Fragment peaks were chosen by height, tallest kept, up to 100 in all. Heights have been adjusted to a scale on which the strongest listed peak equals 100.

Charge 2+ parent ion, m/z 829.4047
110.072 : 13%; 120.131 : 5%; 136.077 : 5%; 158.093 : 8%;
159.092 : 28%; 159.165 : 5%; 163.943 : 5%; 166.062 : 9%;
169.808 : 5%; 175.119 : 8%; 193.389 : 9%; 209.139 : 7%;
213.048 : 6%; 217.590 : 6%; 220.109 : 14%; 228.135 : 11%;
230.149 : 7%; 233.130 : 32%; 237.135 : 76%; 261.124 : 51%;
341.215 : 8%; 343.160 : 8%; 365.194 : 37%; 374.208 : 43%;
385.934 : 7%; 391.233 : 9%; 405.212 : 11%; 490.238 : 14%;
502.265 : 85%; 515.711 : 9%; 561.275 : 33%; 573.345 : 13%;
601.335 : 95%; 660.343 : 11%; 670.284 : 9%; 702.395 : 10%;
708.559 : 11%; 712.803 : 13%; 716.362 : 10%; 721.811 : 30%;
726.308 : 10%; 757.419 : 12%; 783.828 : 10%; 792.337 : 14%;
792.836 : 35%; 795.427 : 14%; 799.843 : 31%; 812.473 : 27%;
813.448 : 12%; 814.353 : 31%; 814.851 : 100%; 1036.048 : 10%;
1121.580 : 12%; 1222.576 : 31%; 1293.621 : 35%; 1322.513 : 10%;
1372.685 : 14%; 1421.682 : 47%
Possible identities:
#1 VHQATTSSWVAGSGNR (fairly confident, 90%)
Elemental formula: C69H108N24O24
Precursor error: -1.2 ppm
Intensity explained: 29%
Source protein: Sushi domain-containing protein 6 (SUSD6, Q92537)
Position in protein: 252-267
Protein's organism: Homo sapiens
Order taken from the database: V1-H2, T5-W9, G12-N15
Peaks accounted for: y1 at 175.12 | y5 at 490.24 | y6 at 561.28 | y7 at 660.34 | y12 at 1222.58 | y13 at 1293.62 | y14 at 1421.68 | b2 at 237.14 | b3 at 365.19 | y1-NH3 at 158.09 | a2 at 209.14 | internal-VAG at 228.14 | imm. H at 110.07 | imm. W at 159.09

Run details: Source species: Homo sapiens. Tandem mass spectra were obtained by HCD.